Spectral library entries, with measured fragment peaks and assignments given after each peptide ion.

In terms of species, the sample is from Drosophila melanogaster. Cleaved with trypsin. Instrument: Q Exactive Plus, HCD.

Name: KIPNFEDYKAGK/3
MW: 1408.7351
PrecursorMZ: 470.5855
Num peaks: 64
101.071 3
101.108 3 a1
102.055 9 Imm-E
110.072 6
115.087 3
119.050 6
120.081 28 Imm-F
129.055 3
129.103 100 y1-H2O
130.087 6 y1-NH3
136.076 19 Imm-Y
147.113 10 y1
165.076 2
167.082 3
169.134 3
173.129 3
175.119 6
184.108 3 PN-CO internal
197.129 4
197.165 12
199.145 4
201.123 8
204.135 7 y2
207.113 2
212.103 21 PN internal
214.192 3 a2
215.139 2
219.149 6
221.129 3
224.176 3 b2-H2O
225.160 3 b2-NH3
242.186 8 b2
249.160 3
272.071 4
275.171 10 y3
283.668 10 y5 2+
340.097 2
341.183 2 y6 2+
359.171 6 PNF internal
390.194 3 y10 3+
403.266 5 y4
436.257 3 b4-NH3
447.258 2
453.282 3 b4
464.912 3 parent-NH3 3+
488.215 3 PNFE internal
513.315 2
536.260 5 y9 2+
561.313 3
561.815 4
566.330 8 y5
575.779 6 y10-H2O 2+
576.274 10 y10-NH3 2+
584.786 46 y10 2+
590.822 2
600.351 2 b5
603.242 6 PNFED internal
641.327 4 y11 2+
681.357 12 y6
693.358 4
792.393 2 y7-H2O
810.399 8 y7
957.469 10 y8
1071.514 6 y9
Certainty: 99%

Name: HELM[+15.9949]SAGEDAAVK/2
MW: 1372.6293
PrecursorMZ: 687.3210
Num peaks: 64
97.168 33
97.172 13
110.072 60 Imm-H
129.103 43 y1-H2O
130.087 18 y1-NH3
147.113 39 y1
167.056 14
179.239 8
201.492 8
206.264 8
224.654 17
225.043 17
238.118 8
239.095 35
239.114 22 a2
241.080 8
241.091 18
244.165 8
246.181 11 y2
249.099 12 b2-H2O
267.109 89 b2
271.903 8
276.155 10
285.010 8
299.062 24
301.058 16
342.016 8
355.070 44
357.067 56
359.028 63
361.026 65
362.182 12 b3-H2O
380.193 9 b3
388.255 21 y4
420.992 11
429.089 37
430.089 62
431.086 100
527.230 12 b4
529.215 10 b10 2+
579.744 10
643.756 9
646.824 8
651.762 11
655.323 96 parent-CH4SO 2+
661.310 13
665.264 42
670.379 19
678.271 24
678.320 18 parent-H2O 2+
689.349 15 y7
835.356 9
867.879 9
986.393 17 b9
994.445 14 y10
1043.536 21 y11-CH4SO
1057.433 12 b10
1064.470 10 b11-CH4SO
1107.541 38 y11
1128.467 26 b11
1208.205 8
1227.529 14 b12
1236.566 15 y12
1398.542 9
Certainty: 99%

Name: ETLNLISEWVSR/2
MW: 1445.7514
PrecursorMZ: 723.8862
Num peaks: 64
101.071 15
102.055 13 a1
110.072 31
120.081 79
129.103 47
130.086 14
136.076 48
147.113 17
159.092 10 Imm-W
169.134 9
171.113 9
173.129 12 IS-CO internal
175.119 42 y1
183.149 10
185.092 15
185.165 9
186.124 8
187.144 15 TL-CO internal
197.129 27 TL-H2O internal
199.181 14 LI-CO internal
200.103 14
200.139 18 LN-CO internal
201.123 13 IS internal
203.103 15 a2
213.087 21 b2-H2O
213.160 15
215.139 19 TL internal
227.176 9 LI internal
228.135 24 LN internal
229.118 8
231.098 16 b2
257.125 13
262.151 15 y2
283.144 8
298.176 9
310.213 12
326.171 21 b3-H2O
341.218 13 LNL internal
344.182 8 b3
361.219 9 y3
395.193 8
440.214 22 b4-H2O
442.279 10
458.224 13 b4
547.299 18 y4
553.299 27 b5-H2O
555.360 9
568.808 9
571.308 10 b5
643.395 9
763.376 100 y6
790.465 11
802.518 9
876.459 98 y7
888.494 14
935.494 9
939.422 11
952.496 9
989.542 36 y8
1023.455 14
1026.531 10
1033.494 13
1103.581 34 y9
1217.669 8
Certainty: 99%

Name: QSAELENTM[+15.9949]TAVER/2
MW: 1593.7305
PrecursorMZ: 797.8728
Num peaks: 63
126.055 5
129.102 11
155.208 5
157.479 6
158.391 5
175.119 20 y1
198.087 12 b2-H2O
199.072 7 b2-NH3
201.088 32 AE internal
216.098 36 b2
224.027 19
224.103 17
242.574 6
243.134 14 EL internal
269.125 8 b3-H2O
270.108 15 b3-NH3
273.338 6
279.446 6
287.135 13 b3
288.120 11 SAE internal
304.162 26 y2
314.171 8 AEL internal
398.168 18 b4-H2O
399.151 36 b4-NH3
403.229 11 y3
416.178 21 b4
455.364 6
466.229 10
474.268 15 y4
479.404 7
484.239 10
511.253 11 b5-H2O
512.236 22 b5-NH3
539.268 8
543.734 6
575.317 15 y5
640.295 8 b6-H2O
658.307 7 b6
722.354 8 y6
732.923 10
756.868 48
759.397 8 y7-CH4SO
764.921 22
780.359 24
782.909 7
788.396 7
788.867 100 parent-H2O 2+
823.399 19 y7
873.442 11 y8-CH4SO
920.411 11 y8-NH3
937.442 64 y8
1002.484 20 y9-CH4SO
1003.474 9
1023.977 9
1048.478 7 y9-H2O
1066.481 65 y9
1115.573 10 y10-CH4SO
1179.566 42 y10
1244.611 8 y11-CH4SO
1290.604 9 y11-H2O
1308.612 18 y11
1315.651 9 y12-CH4SO
1379.650 23 y12
Certainty: 99%